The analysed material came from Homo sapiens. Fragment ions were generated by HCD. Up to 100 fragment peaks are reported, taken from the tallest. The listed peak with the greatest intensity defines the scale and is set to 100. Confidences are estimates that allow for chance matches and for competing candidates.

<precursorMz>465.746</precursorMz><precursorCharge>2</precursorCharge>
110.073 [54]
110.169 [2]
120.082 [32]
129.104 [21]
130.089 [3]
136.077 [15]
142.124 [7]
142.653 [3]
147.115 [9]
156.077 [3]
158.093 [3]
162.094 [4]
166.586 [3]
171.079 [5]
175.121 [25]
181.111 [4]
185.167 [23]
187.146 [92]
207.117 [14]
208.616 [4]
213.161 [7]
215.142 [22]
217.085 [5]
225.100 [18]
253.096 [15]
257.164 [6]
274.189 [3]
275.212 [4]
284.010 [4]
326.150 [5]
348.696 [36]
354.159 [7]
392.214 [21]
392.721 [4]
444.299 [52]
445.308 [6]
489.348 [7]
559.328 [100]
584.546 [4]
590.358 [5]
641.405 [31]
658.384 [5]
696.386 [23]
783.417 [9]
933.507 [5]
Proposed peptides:
1) FSHDAVVR [confident]
Mods: none
Formula: C41H63N13O12
Calculated mass: 929.4719 Da
Explained intensity: 57%
Cleavages seen: 6 of 7
From protein: Proto-oncogene c-Rel (REL, Q04864)
Location: 367-374
Organism: Homo sapiens
Precursor neutral mass: 929.477 Da
Order taken from the database: A5-V6
Peak labels: 110.073 -> immonium H, 120.082 -> immonium F, 158.093 -> y1-NH3, 175.121 -> y1, 207.117 -> a2, 225.100 -> internal-SH, 253.096 -> internal-HD, 257.164 -> y2-NH3, 274.189 -> y2, 348.696 -> y6²⁺, 354.159 -> b3-H2O, 392.214 -> y7²⁺, 444.299 -> y4, 559.328 -> y5, 696.386 -> y6, 783.417 -> y7